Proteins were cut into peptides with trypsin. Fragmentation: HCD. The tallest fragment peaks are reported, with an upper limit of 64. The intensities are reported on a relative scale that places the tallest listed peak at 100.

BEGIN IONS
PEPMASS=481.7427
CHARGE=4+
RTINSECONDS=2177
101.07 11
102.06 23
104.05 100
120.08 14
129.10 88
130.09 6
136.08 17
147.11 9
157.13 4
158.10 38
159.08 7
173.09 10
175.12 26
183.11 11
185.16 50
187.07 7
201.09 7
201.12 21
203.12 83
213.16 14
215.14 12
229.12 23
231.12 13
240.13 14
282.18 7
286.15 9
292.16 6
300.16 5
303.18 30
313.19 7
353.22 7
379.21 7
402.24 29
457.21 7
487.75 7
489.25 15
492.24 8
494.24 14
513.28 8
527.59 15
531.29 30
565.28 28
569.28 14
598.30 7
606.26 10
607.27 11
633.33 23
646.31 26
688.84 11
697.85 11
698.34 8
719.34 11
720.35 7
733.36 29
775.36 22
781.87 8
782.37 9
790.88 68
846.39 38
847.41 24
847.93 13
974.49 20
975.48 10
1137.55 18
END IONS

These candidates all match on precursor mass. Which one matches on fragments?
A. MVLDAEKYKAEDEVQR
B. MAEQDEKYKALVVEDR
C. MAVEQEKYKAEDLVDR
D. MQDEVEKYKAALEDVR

It is A, MVLDAEKYKAEDEVQR. The matched b and y ions number 21 for A, 2 for B, 2 for C and 2 for D.

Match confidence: 99%
Ions assigned:
immonium M: 104.05
a2: 203.12
y13++: 790.88
internal VL-CO: 185.16
y7: 846.39
y2: 303.18
y4: 531.29
y3: 402.24
y12++: 733.36
y14+++: 565.28
y5: 646.31
y1: 175.12
y14++: 847.41
internal LD: 229.12
y10++: 633.33
immonium E: 102.06
y6: 775.36
internal LD-CO: 201.12
y8: 974.49
y9: 1137.55
immonium Y: 136.08
y13+++: 527.59
y12+++: 489.25
internal VL: 213.16
y9++: 569.28
b2: 231.12
y11++: 697.85
immonium Q: 101.07
internal AE-CO: 173.09
y13-NH3++: 782.37
y2-NH3: 286.15
y13-H2O++: 781.87
y4-H2O: 513.28
y15+++: 598.30
internal DA-CO: 159.08
internal DA: 187.07
internal AE: 201.09
y8++: 487.75
internal KY: 292.16
internal LDA: 300.16